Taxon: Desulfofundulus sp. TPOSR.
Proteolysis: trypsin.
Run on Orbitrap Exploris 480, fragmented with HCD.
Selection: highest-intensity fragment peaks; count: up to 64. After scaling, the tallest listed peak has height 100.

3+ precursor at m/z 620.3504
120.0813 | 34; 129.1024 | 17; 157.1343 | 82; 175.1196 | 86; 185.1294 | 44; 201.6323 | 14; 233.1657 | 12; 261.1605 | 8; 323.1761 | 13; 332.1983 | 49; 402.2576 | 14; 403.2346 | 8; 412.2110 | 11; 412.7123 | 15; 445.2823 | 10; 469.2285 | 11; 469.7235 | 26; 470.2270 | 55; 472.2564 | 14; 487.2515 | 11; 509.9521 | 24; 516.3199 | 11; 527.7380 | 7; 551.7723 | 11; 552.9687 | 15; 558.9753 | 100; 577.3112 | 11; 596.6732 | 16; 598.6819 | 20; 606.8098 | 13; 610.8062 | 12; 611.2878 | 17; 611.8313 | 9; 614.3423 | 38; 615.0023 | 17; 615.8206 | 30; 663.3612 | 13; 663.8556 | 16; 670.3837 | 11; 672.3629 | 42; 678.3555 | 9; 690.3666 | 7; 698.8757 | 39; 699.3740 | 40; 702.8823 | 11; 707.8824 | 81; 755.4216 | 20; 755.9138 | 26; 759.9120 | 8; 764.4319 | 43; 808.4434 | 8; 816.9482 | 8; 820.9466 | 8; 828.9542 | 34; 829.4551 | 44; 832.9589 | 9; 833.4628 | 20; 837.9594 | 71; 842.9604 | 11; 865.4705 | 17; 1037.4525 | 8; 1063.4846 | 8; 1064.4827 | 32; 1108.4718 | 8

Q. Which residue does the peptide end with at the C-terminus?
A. Arginine, i.e. R.

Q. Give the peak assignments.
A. 120.0813 -> immonium F, 157.1343 -> a2, 175.1196 -> y1, 185.1294 -> b2, 201.6323 -> y3²⁺, 233.1657 -> int. IF-CO, 261.1605 -> int. IF, 323.1761 -> y5²⁺, 332.1983 -> b3, 402.2576 -> y3, 445.2823 -> b4, 487.2515 -> y8²⁺, 509.9521 -> y13³⁺, 516.3199 -> b5, 551.7723 -> y9²⁺, 558.9753 -> y14³⁺, 596.6732 -> y15³⁺, 606.8098 -> y10-H2O²⁺, 614.3423 -> prec-H2O³⁺, 615.8206 -> y10²⁺, 663.3612 -> b12-NH3²⁺, 663.8556 -> y11-NH3²⁺, 672.3629 -> y11²⁺, 698.8757 -> y12-H2O²⁺, 699.3740 -> y12-NH3²⁺, 707.8824 -> y12²⁺, 755.4216 -> y13-H2O²⁺, 755.9138 -> b14-H2O²⁺, 828.9542 -> y14-H2O²⁺, 829.4551 -> y14-H2O²⁺ iso1, 837.9594 -> y14²⁺, 842.9604 -> b15²⁺

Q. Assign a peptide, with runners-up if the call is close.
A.
  AIFLAIKEGRDQDARR (prob. 99%)